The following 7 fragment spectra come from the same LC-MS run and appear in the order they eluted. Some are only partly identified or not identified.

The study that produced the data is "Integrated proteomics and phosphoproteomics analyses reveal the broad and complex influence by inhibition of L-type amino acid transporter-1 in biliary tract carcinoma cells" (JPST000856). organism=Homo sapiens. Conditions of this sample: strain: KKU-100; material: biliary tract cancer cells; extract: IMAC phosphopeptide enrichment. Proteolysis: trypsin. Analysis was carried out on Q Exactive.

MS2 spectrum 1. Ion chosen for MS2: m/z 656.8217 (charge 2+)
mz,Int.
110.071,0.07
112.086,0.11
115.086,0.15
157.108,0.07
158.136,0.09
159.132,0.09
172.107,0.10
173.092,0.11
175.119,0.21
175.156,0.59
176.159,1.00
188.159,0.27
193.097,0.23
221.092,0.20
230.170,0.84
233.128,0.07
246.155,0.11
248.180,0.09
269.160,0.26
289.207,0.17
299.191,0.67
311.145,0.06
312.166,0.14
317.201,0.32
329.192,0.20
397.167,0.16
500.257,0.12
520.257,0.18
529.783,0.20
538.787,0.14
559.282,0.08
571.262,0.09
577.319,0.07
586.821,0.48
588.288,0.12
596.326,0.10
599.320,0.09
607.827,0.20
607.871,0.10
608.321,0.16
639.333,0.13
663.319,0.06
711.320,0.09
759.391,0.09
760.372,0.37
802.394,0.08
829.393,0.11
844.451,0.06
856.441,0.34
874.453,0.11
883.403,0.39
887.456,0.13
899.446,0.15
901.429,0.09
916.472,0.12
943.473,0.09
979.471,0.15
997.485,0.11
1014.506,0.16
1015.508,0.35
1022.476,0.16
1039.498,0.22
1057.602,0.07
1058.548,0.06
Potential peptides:
1) [+229.1629]-S[+79.9663]PYGGGRPGR (prob. 0.90)
Modified residues: a TMT 6/10/11-plex tag on the N-terminus and phosphorylation on S1
Protein: Small ribosomal subunit protein uS4 (RPS9, P46781)
Neutral mass: 1311.629 Da
Order taken from the database: P2-R7, P8-G9
Fragment matches: cleaved tag at 230.17 | y1 at 175.12 | y3 at 329.19 | parent-H3PO4 2+ at 607.83 | b1 at 397.17 | y9-NH3 at 899.45 | y3-NH3 at 312.17 | y7-NH3 at 639.33 | y9 at 916.47 | immonium R-NH3 at 112.09 | y8-NH3 at 802.39 | y1-H2O at 157.11

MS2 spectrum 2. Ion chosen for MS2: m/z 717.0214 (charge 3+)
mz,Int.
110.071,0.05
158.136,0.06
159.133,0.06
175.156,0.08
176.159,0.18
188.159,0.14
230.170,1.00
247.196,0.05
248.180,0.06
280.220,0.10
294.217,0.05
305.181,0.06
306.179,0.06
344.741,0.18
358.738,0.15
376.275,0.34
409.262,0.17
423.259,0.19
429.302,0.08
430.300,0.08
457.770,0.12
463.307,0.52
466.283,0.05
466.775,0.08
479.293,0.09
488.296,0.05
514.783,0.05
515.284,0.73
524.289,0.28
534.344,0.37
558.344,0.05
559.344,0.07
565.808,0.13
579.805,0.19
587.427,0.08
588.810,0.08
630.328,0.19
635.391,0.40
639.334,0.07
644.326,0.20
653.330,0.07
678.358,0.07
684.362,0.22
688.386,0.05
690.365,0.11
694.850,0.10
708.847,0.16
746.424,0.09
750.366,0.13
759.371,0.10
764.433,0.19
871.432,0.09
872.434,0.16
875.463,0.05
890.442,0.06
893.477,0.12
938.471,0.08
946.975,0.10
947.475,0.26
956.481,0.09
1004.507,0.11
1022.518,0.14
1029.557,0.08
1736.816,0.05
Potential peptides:
1) [+229.1629]-K[+229.1629]EES[+79.9663]DEEETASK[+229.1629] (prob. 0.99)
Modified residues: a TMT 6/10/11-plex tag on the N-terminus, a TMT 6/10/11-plex tag on K1, phosphorylation on S4 and a TMT 6/10/11-plex tag on K12
Protein: Uncharacterized protein KIAA1671 (KIAA1671, Q9BY89)
Neutral mass: 2148.042 Da
Order taken from the database: S4-D5
Fragment matches: cleaved tag at 230.17 | b5-H3PO4 2+ at 515.28 | y2 at 463.31 | y4 at 635.39 | y3 at 534.34 | y1 at 376.28 | parent-H3PO4 3+ at 684.36 | b7-H3PO4 2+ at 644.33 | y5 at 764.43 | b3 2+ at 423.26 | b6-H3PO4 2+ at 579.81 | b8-H3PO4 2+ at 708.85 | b2 2+ at 358.74 | y7 at 1022.52 | b4-H3PO4 2+ at 457.77 | y6 at 893.48 | y7-H2O at 1004.51 | b9-H3PO4 2+ at 759.37 | y5-H2O at 746.42 | b1 at 587.43 | b5-H3PO4 at 1029.56 | y6-H2O at 875.46 | b1 2+ at 294.22

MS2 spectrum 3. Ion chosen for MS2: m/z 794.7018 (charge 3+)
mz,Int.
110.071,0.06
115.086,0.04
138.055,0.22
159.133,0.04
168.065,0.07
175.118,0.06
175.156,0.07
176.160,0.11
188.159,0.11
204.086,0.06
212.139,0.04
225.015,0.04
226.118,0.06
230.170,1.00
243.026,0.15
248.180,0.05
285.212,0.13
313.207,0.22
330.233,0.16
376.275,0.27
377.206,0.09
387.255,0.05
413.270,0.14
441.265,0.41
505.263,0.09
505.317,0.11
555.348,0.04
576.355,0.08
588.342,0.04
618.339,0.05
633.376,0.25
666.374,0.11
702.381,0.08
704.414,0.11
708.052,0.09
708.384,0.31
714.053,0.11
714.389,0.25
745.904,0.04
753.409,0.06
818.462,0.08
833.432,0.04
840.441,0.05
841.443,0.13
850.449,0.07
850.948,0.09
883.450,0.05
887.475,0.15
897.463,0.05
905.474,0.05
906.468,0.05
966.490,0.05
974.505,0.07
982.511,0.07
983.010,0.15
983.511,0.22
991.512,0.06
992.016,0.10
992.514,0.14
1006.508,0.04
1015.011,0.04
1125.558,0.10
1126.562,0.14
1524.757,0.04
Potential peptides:
1) [+229.1629]-M[+15.9949]QPQS[+79.9663]S[+79.9663]GSLRSNAGAEK[+229.1629] (prob. 0.25)
2) [+229.1629]-M[+15.9949]QPQS[+79.9663]SGSLRS[+79.9663]NAGAEK[+229.1629] (prob. 0.20)
3) [+229.1629]-M[+15.9949]QPQS[+79.9663]SGS[+79.9663]LRSNAGAEK[+229.1629] (prob. 0.20)
4) [+229.1629]-M[+15.9949]QPQSS[+79.9663]GSLRS[+79.9663]NAGAEK[+229.1629] (prob. 0.15)
Neutral mass: 2381.084 Da
Fragment matches (top candidate): cleaved tag at 230.17 | b2-CH4SO at 441.27 | y1 at 376.28 | y4 at 633.38 | y7-H2O at 887.48 | y2 at 505.32 | b4-CH4SO at 666.37 | y5 at 704.41 | b1 at 377.21 | b2 at 505.26 | y3 at 576.36 | y6 at 818.46

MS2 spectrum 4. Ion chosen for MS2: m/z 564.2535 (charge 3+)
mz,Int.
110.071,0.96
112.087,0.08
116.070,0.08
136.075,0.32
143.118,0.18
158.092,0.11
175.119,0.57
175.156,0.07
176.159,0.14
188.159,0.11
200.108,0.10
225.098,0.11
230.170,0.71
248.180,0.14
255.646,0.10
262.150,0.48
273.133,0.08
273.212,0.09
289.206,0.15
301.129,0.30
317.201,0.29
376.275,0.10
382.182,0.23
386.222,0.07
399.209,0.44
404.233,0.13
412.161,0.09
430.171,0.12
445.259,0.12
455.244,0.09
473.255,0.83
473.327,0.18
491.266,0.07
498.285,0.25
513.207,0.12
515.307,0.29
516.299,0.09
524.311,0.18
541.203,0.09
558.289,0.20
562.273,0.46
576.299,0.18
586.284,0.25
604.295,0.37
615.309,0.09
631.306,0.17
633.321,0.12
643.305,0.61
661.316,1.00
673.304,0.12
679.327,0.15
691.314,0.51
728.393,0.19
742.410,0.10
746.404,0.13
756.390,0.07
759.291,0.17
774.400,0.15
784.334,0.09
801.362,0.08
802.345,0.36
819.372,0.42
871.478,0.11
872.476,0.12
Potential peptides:
1) [+229.1629]-SSS[+79.9663]MGLQEYHSR (prob. 0.95)
Modified residues: a TMT 6/10/11-plex tag on the N-terminus and phosphorylation on S3
Protein: Rab11 family-interacting protein 3 (RAB11FIP3, O75154)
Neutral mass: 1689.739 Da
Order taken from the database: S3-G5
Fragment matches: b5-H3PO4 at 661.32 | immonium H at 110.07 | b3-H3PO4 at 473.26 | cleaved tag at 230.17 | y1 at 175.12 | y5 at 691.31 | y2 at 262.15 | y4 at 562.27 | y3 at 399.21 | y6 at 819.37 | b4-H3PO4 at 604.30 | y6-NH3 at 802.35 | immonium Y at 136.08 | int(YH) at 301.13 | b1 at 317.20 | y3-NH3 at 382.18 | b5 at 759.29 | a1 at 289.21 | b6-H3PO4 at 774.40 | b2 at 404.23 | y5-H2O at 673.30 | int(EYH) at 430.17 | int(HS) at 225.10 | y1-NH3 at 158.09 | y3 2+ at 200.11 | int(EYH-H2O) at 412.16 | immonium R-NH3 at 112.09 | int(YH-CO) at 273.13 | y6-H2O at 801.36 | b2-H2O at 386.22

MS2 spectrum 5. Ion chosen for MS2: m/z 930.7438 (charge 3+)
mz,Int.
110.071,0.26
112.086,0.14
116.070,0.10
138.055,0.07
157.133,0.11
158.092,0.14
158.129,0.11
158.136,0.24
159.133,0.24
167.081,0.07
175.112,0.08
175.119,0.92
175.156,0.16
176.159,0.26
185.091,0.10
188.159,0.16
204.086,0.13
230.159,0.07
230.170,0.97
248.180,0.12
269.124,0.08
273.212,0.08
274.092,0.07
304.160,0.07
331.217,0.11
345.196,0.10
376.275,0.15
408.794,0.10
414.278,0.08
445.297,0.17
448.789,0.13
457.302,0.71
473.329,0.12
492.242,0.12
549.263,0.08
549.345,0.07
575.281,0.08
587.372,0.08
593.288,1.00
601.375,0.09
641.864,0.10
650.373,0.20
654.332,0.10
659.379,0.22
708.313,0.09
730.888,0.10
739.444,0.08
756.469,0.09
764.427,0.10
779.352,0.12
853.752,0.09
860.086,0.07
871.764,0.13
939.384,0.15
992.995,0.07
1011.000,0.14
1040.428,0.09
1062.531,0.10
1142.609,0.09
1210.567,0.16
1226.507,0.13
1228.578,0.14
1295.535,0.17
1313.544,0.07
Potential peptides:
1) [+229.1629]-TRK[+229.1629]S[+79.9663]PSSDS[+79.9663]WTC[+57.0215]ADTSTER (prob. 0.95)
Modified residues: a TMT 6/10/11-plex tag on the N-terminus, a TMT 6/10/11-plex tag on K3, phosphorylation on S4, phosphorylation on S9 and carbamidomethylation on C12
Protein: ADP-ribosylation factor GTPase-activating protein 1 (ARFGAP1, Q8N6T3)
Neutral mass: 2789.210 Da
Order taken from the database: R2-S9, S16-T17
Fragment matches: y5 at 593.29 | cleaved tag at 230.17 | y1 at 175.12 | b4-H3PO4 2+ at 457.30 | b8-H3PO4 2+ at 650.37 | y11-H3PO4 at 1295.54 | y8 at 939.38 | y1-NH3 at 158.09 | immonium R-NH3 at 112.09 | y10 at 1226.51 | y4 at 492.24 | y7 at 779.35 | b1 at 331.22 | y6 at 708.31 | y9 at 1040.43 | y5-H2O at 575.28 | b3-NH3 2+ at 414.28 | y2 at 304.16 | b6-H3PO4 2+ at 549.35

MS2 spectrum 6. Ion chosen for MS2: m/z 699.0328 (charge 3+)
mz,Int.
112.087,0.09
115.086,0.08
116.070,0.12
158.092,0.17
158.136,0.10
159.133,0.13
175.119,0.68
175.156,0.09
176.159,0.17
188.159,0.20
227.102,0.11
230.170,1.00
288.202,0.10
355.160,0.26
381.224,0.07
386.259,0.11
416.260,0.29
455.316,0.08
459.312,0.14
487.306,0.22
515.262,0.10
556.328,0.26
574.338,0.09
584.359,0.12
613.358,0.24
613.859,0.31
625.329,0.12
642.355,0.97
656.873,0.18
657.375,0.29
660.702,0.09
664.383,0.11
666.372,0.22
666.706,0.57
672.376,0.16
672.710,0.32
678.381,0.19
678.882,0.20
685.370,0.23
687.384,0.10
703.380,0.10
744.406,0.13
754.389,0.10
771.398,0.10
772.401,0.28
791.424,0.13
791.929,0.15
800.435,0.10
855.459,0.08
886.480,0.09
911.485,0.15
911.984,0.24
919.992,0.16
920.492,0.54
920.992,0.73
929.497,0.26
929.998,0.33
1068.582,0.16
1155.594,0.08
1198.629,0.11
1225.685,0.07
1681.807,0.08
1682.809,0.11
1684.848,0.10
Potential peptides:
1) [+42.0106]-SK[+229.1629]SES[+79.9663]PK[+229.1629]EPEQLR (prob. 0.95)
Modified residues: acetylation on the N-terminus, a TMT 6/10/11-plex tag on K2, phosphorylation on S5 and a TMT 6/10/11-plex tag on K7
Neutral mass: 2094.077 Da
Order taken from the database: S1-K2, P6-K7, P9-E10
Fragment matches: cleaved tag at 230.17 | y5 at 642.36 | y1 at 175.12 | b7-H3PO4 2+ at 613.86 | y3 at 416.26 | b5-H3PO4 at 772.40 | int(PEQ) at 355.16 | b3-H2O at 556.33 | y8 2+ at 613.36 | b4-H2O at 685.37 | parent-H3PO4 3+ at 666.37 | b2 at 487.31 | b8-H3PO4 2+ 13C at 678.88 | b8-H3PO4 2+ at 678.38 | y1-NH3 at 158.09 | b10-H3PO4 2+ 13C at 791.93 | a2 at 459.31 | b10-H3PO4 2+ at 791.42 | int(PK[+229.1629]E) at 584.36 | y5-NH3 at 625.33 | b4 at 703.38 | y6 at 771.40 | y2 at 288.20 | b3 at 574.34 | immonium R-NH3 at 112.09 | b11-H3PO4 2+ at 855.46

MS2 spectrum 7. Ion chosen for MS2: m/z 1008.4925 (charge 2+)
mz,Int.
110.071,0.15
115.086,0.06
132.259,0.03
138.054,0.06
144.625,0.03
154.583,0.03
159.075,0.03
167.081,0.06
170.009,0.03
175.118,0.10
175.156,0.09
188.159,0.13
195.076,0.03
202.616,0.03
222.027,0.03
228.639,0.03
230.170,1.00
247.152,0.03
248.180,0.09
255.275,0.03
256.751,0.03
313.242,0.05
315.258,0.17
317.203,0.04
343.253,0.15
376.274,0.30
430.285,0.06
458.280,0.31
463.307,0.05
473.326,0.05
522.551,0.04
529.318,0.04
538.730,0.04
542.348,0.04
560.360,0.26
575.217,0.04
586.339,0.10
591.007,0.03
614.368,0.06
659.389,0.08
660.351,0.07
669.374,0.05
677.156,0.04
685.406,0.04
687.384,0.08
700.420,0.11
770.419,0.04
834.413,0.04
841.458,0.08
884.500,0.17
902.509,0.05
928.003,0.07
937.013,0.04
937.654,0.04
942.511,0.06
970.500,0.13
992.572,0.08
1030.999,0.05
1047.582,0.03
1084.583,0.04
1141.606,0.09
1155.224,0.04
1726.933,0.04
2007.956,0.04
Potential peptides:
1) [+229.1629]-IDAGTM[+15.9949]AEPSAS[+79.9663]PSK[+229.1629] (prob. 0.95)
Modified residues: a TMT 6/10/11-plex tag on the N-terminus, oxidation on M6, phosphorylation on S12 and a TMT 6/10/11-plex tag on K15
Protein: Uncharacterized protein C9orf40 (C9orf40, Q8IXQ3)
Neutral mass: 2014.970 Da
Order taken from the database: A7-S12
Fragment matches: cleaved tag at 230.17 | b2 at 458.28 | y1 at 376.27 | y3 at 560.36 | y7-H3PO4 at 884.50 | a1 at 315.26 | b1 at 343.25 | b8-CH4SO at 970.50 | y5-H3PO4 at 700.42 | b4 at 586.34 | a5 at 659.39 | b7-CH4SO at 841.46 | b5 at 687.38 | a2 at 430.29 | b5-H2O at 669.37 | y2 at 463.31 | b3 at 529.32 | b6 at 834.41 | y3-H2O at 542.35 | y9-H3PO4 at 1084.58 | b6-CH4SO at 770.42